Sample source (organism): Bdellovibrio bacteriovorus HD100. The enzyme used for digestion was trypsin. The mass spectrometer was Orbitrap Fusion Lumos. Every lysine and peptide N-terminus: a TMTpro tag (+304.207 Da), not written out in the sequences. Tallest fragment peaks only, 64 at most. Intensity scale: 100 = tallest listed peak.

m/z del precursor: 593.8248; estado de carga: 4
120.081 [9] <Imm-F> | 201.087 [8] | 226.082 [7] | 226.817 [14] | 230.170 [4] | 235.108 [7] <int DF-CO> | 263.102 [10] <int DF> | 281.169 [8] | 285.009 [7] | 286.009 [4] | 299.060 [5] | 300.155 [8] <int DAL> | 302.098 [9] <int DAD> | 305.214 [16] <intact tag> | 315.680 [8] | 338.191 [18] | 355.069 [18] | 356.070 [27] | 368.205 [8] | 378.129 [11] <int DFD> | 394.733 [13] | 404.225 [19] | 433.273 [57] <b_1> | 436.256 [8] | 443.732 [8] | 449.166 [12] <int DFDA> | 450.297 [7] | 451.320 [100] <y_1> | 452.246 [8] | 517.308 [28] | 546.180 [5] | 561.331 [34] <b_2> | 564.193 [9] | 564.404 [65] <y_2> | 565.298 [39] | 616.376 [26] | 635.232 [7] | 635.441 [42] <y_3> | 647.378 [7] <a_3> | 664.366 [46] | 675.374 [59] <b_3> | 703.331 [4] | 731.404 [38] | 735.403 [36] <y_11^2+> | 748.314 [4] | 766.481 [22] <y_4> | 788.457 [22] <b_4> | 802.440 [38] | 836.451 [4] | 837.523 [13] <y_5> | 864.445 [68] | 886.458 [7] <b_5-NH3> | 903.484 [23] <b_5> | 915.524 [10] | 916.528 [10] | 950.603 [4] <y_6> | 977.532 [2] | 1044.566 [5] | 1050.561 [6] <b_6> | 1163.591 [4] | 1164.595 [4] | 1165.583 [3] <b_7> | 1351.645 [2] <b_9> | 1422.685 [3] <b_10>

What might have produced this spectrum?
* QQNIDFDADALAMALK: 99%

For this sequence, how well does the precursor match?
Calculated m/z 593.8248 implies an error of -0.1 ppm.

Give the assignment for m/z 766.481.
The ion y_4 gives the peak at m/z 766.481; it corresponds to the last 4 residues (MALK), charge 1+.

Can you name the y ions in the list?
y1, y2, y3, y4, y5, y6 and y11.

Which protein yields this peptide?
Peptidyl-prolyl cis-trans isomerase (fkpA, Q6MK44), residues 47 to 62.